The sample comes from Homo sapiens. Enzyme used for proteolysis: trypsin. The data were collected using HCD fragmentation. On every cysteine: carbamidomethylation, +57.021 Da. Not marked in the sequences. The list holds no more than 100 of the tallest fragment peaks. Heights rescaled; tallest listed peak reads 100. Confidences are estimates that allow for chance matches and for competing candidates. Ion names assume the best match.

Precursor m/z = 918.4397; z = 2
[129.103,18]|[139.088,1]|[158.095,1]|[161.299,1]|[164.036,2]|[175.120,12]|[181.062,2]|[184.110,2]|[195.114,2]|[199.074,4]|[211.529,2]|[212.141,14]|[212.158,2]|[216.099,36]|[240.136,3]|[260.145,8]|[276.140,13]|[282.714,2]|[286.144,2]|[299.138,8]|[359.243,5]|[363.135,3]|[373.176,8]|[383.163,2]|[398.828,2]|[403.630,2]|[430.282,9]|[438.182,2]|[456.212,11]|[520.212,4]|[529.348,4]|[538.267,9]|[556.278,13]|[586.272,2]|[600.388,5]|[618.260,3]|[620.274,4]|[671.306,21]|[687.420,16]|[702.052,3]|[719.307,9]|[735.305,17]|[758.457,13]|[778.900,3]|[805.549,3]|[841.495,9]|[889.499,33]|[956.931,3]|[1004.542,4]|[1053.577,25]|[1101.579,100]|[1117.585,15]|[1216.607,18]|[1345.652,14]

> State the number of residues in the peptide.
A total of 17 residues.

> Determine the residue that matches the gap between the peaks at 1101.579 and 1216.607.
That is a gap of 115.028, so it matches aspartate (D) (residue mass 115.027).

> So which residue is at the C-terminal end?
Arginine, i.e. R.

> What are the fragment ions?
175.120 [y1+ +R] | 359.243 [y3+ +AI] | 430.282 [y4+ +A] | 529.348 [y5+ +V] | 600.388 [y6+ +A] | 687.420 [y7+ +S] | 758.457 [y8+ +A] | 889.499 [y9+ +M] | 1101.579 [y11+ +PD] | 1216.607 [y12+ +D] | 1345.652 [y13+ +E] | 216.099 [b2+ +SQ] | 363.135 [b3+ +M(+15.99)] | 620.274 [b5+ +KE] | 735.305 [b6+ +D] | 158.095 [y1-NH3+] | 199.074 [b2-NH3+] | 299.138 [b3-CH4SO+] | 556.278 [b5-CH4SO+] | 671.306 [b6-CH4SO+] | 276.140 [int. M(+15.99)K] | 373.176 [int. KED] | 520.212 [int. M(+15.99)KED]

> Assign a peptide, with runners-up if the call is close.
SQM(+15.99)KEDPDMASAVAAIR [firm, 99%]

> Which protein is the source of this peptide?
Translation initiation factor eIF2B subunit alpha (EIF2B1, Q14232), residues 12 to 28.